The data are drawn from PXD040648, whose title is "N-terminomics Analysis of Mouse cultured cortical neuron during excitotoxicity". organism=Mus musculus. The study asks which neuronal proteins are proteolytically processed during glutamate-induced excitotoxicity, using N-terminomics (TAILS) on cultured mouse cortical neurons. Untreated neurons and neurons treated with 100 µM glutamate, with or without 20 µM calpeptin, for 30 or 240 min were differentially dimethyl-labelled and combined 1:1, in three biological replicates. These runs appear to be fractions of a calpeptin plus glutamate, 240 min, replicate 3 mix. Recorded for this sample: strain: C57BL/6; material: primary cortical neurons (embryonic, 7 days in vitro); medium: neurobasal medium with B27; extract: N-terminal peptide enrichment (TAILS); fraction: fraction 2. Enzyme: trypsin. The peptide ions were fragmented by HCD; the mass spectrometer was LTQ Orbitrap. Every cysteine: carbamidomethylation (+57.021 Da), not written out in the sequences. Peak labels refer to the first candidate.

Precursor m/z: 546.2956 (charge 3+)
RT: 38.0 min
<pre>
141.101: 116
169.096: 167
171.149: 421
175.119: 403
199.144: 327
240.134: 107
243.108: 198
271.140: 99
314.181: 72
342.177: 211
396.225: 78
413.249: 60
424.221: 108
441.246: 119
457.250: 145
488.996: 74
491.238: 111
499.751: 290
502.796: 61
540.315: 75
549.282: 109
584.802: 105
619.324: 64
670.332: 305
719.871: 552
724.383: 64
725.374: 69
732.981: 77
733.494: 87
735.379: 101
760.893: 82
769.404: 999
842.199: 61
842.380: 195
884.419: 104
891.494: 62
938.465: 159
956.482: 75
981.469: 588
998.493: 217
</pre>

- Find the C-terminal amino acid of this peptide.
  Arginine, R.

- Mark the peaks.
  a2: 171.149
y1: 175.119
b2: 199.144
internal GNA: 243.108
internal VGN: 271.140
internal VGNA: 342.177
y5: 457.250
y10-NH3++: 491.238
y10++: 499.751
b6: 540.315
y11++: 549.282
y12++: 584.802
y14++: 670.332
y15++: 719.871
y8-NH3: 724.383
y16-NH3++: 760.893
y16++: 769.404
y9-NH3: 884.419
y10-NH3: 981.469
y10: 998.493

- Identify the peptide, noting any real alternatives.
  #1 [Dimethyl]-AVVGNAVPCGARPGGAR, high

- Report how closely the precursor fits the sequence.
  Since the calculated m/z is 546.2949, the error works out to +1.4 ppm.